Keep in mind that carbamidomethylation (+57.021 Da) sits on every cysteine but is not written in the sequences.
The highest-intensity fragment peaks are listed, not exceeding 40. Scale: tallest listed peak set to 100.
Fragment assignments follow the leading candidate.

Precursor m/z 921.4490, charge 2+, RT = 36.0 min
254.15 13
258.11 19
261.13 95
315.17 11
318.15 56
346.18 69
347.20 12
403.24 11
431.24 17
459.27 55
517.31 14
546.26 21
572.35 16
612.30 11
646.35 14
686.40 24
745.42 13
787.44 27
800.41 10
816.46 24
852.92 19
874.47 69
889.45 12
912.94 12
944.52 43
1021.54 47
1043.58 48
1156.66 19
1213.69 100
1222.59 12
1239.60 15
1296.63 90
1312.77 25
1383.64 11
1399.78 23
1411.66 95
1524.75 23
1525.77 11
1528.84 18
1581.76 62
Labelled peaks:
346.18: y3
459.27: y4
572.35: y5
686.40: y6
787.44: y7
874.47: y8
1021.54: y9
1239.60: y10
1296.63: y11
1411.66: y12
1524.75: y13
1581.76: y14
261.13: b2
318.15: b3
546.26: b5
1383.64: b12
1222.59: y10-NH3
254.15: b3-CH4SO
889.45: prec-CH4SO++
912.94: prec-NH3++
Likeliest peptide: M(+15.99)LGLDGW(+31.99)FSTNILGNR (probable)
Monoisotopic mass: 1840.8778 Da
Share of listed intensity explained: 64%
Backbone bonds with an ion: 12 of 15
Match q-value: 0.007
Order taken from the database: M1-L2, G14-R16

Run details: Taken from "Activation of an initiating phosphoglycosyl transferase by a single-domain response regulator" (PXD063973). Sample source (organism): Myxococcus xanthus DK 1622. The sample: strain: DK1622 background; material: cells. Protease: trypsin. Note that the data were acquired on Orbitrap Exploris 480 with HCD fragmentation.